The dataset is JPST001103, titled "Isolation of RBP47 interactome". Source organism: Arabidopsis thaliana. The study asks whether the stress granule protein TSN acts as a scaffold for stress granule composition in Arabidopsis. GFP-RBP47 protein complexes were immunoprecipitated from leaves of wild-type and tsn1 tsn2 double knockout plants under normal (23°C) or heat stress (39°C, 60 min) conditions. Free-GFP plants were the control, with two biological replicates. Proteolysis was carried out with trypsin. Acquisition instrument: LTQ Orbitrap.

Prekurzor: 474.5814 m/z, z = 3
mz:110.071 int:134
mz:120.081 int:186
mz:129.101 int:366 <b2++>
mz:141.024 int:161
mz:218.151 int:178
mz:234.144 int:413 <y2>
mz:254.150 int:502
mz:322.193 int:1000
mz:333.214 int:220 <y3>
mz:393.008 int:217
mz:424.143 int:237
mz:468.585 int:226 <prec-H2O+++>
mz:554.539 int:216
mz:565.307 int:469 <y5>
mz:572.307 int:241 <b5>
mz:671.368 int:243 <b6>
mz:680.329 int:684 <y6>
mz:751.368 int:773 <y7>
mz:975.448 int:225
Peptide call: KKADEVADTMVSK (firm, 99%)
Error: -0.6 ppm
Matched intensity: 54%
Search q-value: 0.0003
Observed mass: 1420.722 Da
Order not fixed by the main ion series: A3-E5, T9-M10, S12-K13